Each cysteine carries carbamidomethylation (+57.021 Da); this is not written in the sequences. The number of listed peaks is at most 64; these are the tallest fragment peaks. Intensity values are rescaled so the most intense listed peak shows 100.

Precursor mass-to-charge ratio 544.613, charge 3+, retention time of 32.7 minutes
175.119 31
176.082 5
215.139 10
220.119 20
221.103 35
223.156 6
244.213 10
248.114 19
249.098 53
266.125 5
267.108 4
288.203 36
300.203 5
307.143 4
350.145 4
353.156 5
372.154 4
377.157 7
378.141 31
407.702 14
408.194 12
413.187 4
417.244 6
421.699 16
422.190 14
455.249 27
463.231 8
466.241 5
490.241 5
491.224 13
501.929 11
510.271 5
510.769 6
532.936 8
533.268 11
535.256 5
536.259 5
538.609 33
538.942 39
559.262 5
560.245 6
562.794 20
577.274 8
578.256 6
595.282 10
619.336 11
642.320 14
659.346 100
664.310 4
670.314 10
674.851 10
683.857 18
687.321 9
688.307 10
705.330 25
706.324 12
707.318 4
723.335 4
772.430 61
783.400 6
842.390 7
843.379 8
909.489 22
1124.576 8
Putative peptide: QHEISQHINQEIR 99%
Theoretical neutral mass: 1630.8176 Da
Backbone bonds with an ion: 11 of 12
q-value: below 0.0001
Organism: Entamoeba histolytica
Measured neutral mass: 1630.817 Da
Marked peaks: 175.119 = y1, 288.203 = y2, 417.244 = y3, 659.346 = y5, 772.430 = y6, 909.489 = y7, 455.249 = y7++, 1124.576 = y9, 562.794 = y9++, 619.336 = y10++, 683.857 = y11++, 501.929 = y12+++, 266.125 = b2, 595.282 = b5, 723.335 = b6, 642.320 = y5-NH3, 510.271 = y8-H2O++, 510.769 = y8-NH3++, 674.851 = y11-H2O++, 248.114 = b2-H2O, 249.098 = b2-NH3, 377.157 = b3-H2O, 378.141 = b3-NH3, 490.241 = b4-H2O, 491.224 = b4-NH3, 577.274 = b5-H2O, 578.256 = b5-NH3, 705.330 = b6-H2O, 842.390 = b7-H2O, 843.379 = b7-NH3, 421.699 = b7-H2O++, 422.190 = b7-NH3++, 664.310 = b11-NH3++, 538.609 = precursor-H2O+++, 538.942 = precursor-NH3+++, 267.108 = internal HE, 353.156 = internal SQH, 372.154 = internal NQE, 466.241 = internal ISQH

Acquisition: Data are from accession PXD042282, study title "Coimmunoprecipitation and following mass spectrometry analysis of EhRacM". Origin (species): Entamoeba histolytica HM-1:IMSS. Experimental condition: strain: HM-1:IMSS; material: trophozoites; genotype: empty vector (pEhEx-HA mock); treatment: DSP crosslinking; medium: BIS medium; extract: anti-HA co-immunoprecipitation eluate. Peptides were produced with trypsin as the protease. Source instrument: Orbitrap Fusion Lumos.